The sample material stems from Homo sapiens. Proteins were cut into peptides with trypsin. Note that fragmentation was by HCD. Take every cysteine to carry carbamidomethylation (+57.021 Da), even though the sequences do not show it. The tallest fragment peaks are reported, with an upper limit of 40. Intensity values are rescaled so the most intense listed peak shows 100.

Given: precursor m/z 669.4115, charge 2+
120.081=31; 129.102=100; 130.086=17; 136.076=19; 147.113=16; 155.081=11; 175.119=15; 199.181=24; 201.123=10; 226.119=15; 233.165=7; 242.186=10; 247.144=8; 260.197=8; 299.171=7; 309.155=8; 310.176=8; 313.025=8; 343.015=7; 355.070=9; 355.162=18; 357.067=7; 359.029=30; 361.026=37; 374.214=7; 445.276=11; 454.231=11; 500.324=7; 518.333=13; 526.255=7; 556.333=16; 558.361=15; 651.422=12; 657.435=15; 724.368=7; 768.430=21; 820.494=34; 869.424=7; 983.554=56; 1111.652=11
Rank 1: LLKYYVLNALK, firm
Theoretical neutral mass: 1336.8119 Da
Error: -2.5 ppm
Organism: Homo sapiens
Residues the ladder does not order: N8-A9
Marked peaks: 147.113 = y1; 260.197 = y2; 445.276 = y4; 558.361 = y5; 657.435 = y6; 820.494 = y7; 983.554 = y8; 1111.652 = y9; 556.333 = y9^2; 518.333 = b4; 129.102 = y1-H2O; 130.086 = y1-NH3; 242.186 = y2-H2O; 500.324 = b4-H2O; 199.181 = a2; 299.171 = internal-LNA; 136.076 = immonium Y